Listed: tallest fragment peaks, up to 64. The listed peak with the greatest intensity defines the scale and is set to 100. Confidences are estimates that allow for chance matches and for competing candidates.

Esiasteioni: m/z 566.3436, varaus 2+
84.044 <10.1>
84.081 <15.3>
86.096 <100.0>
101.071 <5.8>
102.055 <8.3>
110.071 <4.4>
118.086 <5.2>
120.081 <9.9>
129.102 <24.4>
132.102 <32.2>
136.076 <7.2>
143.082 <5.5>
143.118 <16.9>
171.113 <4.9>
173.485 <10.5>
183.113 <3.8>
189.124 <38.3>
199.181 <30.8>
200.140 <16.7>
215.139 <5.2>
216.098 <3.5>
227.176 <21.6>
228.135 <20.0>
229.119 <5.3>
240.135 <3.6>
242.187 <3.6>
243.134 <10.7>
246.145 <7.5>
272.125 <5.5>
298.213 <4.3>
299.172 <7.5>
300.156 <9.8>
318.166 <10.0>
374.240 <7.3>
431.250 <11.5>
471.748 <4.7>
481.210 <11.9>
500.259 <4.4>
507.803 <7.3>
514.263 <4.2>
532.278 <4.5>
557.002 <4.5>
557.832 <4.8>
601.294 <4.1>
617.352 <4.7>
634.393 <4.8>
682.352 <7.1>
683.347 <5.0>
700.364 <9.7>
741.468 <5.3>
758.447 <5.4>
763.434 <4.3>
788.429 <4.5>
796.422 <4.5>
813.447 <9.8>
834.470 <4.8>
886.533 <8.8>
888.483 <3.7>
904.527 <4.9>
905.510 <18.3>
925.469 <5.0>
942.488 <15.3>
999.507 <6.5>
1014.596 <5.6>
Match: LLAAEFLKQV [firm, 99%]
Mods: none
Molecular formula: C54H90N12O14
Calculated mass: 1130.6699 Da
Mass error: +2.4 ppm
Matched intensity: 45%
Cleavages seen: 7 of 9
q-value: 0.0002
Protein: T-complex protein 1 subunit eta (CCT7, Q99832)
Protein's organism: Homo sapiens
Observed mass: 1130.673 Da
Annotation: immonium E-H2O = 84.04; immonium K-NH3 = 84.08; immonium L/I = 86.10; immonium Q = 101.07; immonium E = 102.06; y1 = 118.09; immonium F = 120.08; a2 = 199.18; b2 = 227.18; y2-NH3 = 229.12; y2 = 246.15; AAE internal = 272.13; b3 = 298.21; y3 = 374.24; b9 2+ = 507.80; prec-NH3 2+ = 557.83; y5 = 634.39; b7 = 758.45; y6 = 763.43; y7 = 834.47; b8 = 886.53; y8-NH3 = 888.48; y8 = 905.51; b9 = 1014.60
Probably co-isolated: NLASQSVLEGL, 2+, precursor 565.81. Ions: y1 = 132.10; y2 = 189.12; b2 = 228.14; b3 = 299.17; y3 = 318.17; y4 = 431.25; b5 = 514.26; b6 = 601.29; y6 = 617.35; b7 = 700.36; b8 = 813.45; b9 = 942.49; b10 = 999.51

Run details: Sample origin: Homo sapiens. Conditions of this sample: run type: fraction series; strain: SK-N-MC expressing HLA-A*02:01; material: cells; health: Ewing sarcoma; treatment: interferon gamma; dose: 100 IU/mL; time: 24 h; extract: HLA class I peptides (bb7.2 immunoprecipitation); fraction: 4. Proteolytic digestion was not part of the sample preparation. Acquisition details: instrument Orbitrap Fusion, fragmentation HCD.